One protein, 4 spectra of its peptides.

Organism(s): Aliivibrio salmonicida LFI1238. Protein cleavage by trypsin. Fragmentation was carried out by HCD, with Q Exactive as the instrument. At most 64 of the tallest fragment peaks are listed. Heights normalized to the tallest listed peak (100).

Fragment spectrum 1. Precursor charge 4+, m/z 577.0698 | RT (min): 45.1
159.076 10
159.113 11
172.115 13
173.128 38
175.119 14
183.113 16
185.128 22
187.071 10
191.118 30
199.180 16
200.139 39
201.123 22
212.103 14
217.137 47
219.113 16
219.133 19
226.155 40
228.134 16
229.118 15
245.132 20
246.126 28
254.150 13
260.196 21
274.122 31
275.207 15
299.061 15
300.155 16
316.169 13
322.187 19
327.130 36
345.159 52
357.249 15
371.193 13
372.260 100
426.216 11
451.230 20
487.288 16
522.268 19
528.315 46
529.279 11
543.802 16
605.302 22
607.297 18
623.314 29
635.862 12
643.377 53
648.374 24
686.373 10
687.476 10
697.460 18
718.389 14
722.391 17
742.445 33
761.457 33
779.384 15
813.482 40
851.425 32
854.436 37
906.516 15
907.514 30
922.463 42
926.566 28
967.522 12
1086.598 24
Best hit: ALHEATLDALAIC[Carbamidomethyl]LAVGVDPKK (confidence 99%)
Peak assignments: 185.128 -> b2; 228.134 -> int AVG; 275.207 -> y2; 300.155 -> int LDA; 322.187 -> b3; 345.159 -> int AIC[Carbamidomethyl]; 371.193 -> int DALA; 372.260 -> y3; 426.216 -> b8++; 451.230 -> b4; 487.288 -> y4; 522.268 -> b5; 543.802 -> y10++; 605.302 -> b6-H2O; 623.314 -> b6; 635.862 -> y12++; 643.377 -> y6; 718.389 -> b7-H2O; 742.445 -> y7; 813.482 -> y8; 851.425 -> b8; 922.463 -> b9; 926.566 -> y9; 1086.598 -> y10

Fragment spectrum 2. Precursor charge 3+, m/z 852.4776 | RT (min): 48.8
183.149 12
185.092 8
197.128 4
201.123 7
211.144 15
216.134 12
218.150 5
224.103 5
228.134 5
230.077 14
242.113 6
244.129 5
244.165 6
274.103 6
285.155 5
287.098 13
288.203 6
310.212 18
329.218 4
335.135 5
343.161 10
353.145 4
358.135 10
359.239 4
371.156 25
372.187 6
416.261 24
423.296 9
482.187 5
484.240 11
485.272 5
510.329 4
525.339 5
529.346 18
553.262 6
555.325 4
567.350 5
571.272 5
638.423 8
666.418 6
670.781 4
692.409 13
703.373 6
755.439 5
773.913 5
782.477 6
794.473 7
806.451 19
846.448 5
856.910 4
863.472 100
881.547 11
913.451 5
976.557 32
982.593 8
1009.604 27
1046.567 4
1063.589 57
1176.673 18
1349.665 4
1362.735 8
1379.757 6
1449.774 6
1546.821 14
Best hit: SKPIVLSGVQPSGELSIGNYLGALR (confidence 99%)
Peak assignments: 183.149 -> int PI-CO; 185.092 -> int PS; 201.123 -> int LS; 211.144 -> int PI; 216.134 -> b2; 224.103 -> int PSG-H2O; 228.134 -> int VQ; 242.113 -> int PSG; 244.129 -> int SGV; 274.103 -> int SGE; 285.155 -> int GVQ; 288.203 -> y2; 310.212 -> int PIV; 335.135 -> int GNY; 359.239 -> y3; 371.156 -> int PSGE; 372.187 -> int SGVQ; 416.261 -> y4; 423.296 -> int PIVL; 484.240 -> int PSGEL; 510.329 -> int PIVLS; 525.339 -> b5; 529.346 -> y5; 567.350 -> int PIVLSG; 571.272 -> int PSGELS; 638.423 -> b6; 692.409 -> y6; 773.913 -> y15++; 782.477 -> b8; 806.451 -> y7; 846.448 -> y8-NH3; 863.472 -> y8; 881.547 -> b9; 976.557 -> y9; 1009.604 -> b10; 1046.567 -> y10-NH3; 1063.589 -> y10; 1176.673 -> y11; 1362.735 -> y13; 1379.757 -> b14; 1449.774 -> y14; 1546.821 -> y15

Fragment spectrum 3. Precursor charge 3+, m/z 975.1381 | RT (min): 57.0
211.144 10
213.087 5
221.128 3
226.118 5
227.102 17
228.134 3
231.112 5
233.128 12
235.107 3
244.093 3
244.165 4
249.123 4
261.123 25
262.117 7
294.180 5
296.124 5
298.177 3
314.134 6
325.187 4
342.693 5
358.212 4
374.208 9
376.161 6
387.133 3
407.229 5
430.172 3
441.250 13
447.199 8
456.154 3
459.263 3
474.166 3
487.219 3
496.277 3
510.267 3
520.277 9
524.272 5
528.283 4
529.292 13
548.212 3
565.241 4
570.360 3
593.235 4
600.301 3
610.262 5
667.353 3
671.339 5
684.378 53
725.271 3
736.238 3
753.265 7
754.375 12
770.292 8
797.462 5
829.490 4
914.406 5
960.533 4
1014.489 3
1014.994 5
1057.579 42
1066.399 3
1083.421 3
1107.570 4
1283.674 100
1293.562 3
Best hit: FNNAYC[Carbamidomethyl]PESPLFTVPEPYIPQVNAR (confidence 99%)
Peak assignments: 211.144 -> int PL; 221.128 -> int FT-CO; 226.118 -> int PQ; 227.102 -> int PE; 228.134 -> int QV; 231.112 -> int FT-H2O; 233.128 -> int PY-CO; 235.107 -> int AY; 249.123 -> int FT; 261.123 -> int PY; 262.117 -> b2; 296.124 -> int PES-H2O; 298.177 -> int SPL; 314.134 -> int PES; 325.187 -> int PQV; 342.693 -> y6++; 358.212 -> int PLF; 374.208 -> int PYI; 376.161 -> b3; 387.133 -> int C[Carbamidomethyl]PE; 430.172 -> b4-NH3; 447.199 -> b4; 459.263 -> y4; 474.166 -> int C[Carbamidomethyl]PES; 487.219 -> int PEPY; 510.267 -> int PQVNA; 524.272 -> int PESPL; 529.292 -> y9++; 593.235 -> b5-NH3; 600.301 -> int PEPYI; 610.262 -> b5; 667.353 -> y6-NH3; 671.339 -> int PESPLF; 684.378 -> y6; 753.265 -> b6-NH3; 770.292 -> b6; 797.462 -> y7; 960.533 -> y8; 1057.579 -> y9; 1066.399 -> b9-NH3; 1083.421 -> b9; 1283.674 -> y11; 1293.562 -> b11

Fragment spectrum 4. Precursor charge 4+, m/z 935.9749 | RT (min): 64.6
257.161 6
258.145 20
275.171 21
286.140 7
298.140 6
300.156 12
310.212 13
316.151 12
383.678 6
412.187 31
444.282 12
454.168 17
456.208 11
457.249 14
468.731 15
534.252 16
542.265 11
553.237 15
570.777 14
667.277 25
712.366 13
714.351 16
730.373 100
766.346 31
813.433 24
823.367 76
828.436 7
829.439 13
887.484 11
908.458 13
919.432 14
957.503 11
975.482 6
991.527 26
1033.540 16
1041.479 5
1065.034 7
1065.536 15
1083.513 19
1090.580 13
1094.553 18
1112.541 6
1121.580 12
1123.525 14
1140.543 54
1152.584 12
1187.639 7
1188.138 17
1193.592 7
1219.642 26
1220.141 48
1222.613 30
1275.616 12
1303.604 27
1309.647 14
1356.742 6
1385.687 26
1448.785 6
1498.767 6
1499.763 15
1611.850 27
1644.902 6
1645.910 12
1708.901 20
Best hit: HSNDVNVGLFGYPVLM[Oxidation]AADILLYGAHQVPVGSDQK (confidence 99%)
Peak assignments: 257.161 -> y2-H2O; 258.145 -> y2-NH3; 275.171 -> y2; 300.156 -> int ADI; 310.212 -> int PVL; 383.678 -> b7++; 412.187 -> b8++; 454.168 -> b4; 456.208 -> int PVGSD; 457.249 -> int PVLM[Oxidation]; 468.731 -> b9++; 534.252 -> y5; 542.265 -> b10++; 553.237 -> b5; 570.777 -> b11++; 667.277 -> b6; 712.366 -> y7-H2O; 730.373 -> y7; 766.346 -> b7; 813.433 -> y23+++; 823.367 -> b8; 829.439 -> y8; 919.432 -> b9-NH3; 957.503 -> y9; 991.527 -> y19++; 1065.034 -> y20++; 1065.536 -> b20++; 1083.513 -> b10; 1094.553 -> y10; 1112.541 -> a11; 1121.580 -> y21++; 1123.525 -> b11-NH3; 1140.543 -> b11; 1187.639 -> y23-CH4SO++; 1188.138 -> y23-CH4SO++ isotope; 1219.642 -> y23++; 1220.141 -> y23++ isotope; 1222.613 -> y12; 1275.616 -> a12; 1303.604 -> b12; 1385.687 -> y13; 1498.767 -> y14; 1611.850 -> y15

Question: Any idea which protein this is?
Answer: Tryptophan--tRNA ligase (trpS, B6EM49).

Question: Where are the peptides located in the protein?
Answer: SKPIVLSGVQPSGELSIGNYLGALR (2-26), ALHEATLDALAICLAVGVDPKK (55-76), HSNDVNVGLFGYPVLMAADILLYGAHQVPVGSDQK (117-151), FNNAYCPESPLFTVPEPYIPQVNAR (164-188).

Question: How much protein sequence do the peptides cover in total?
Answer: The peptides include 107 of the 338 residues of the protein (32%).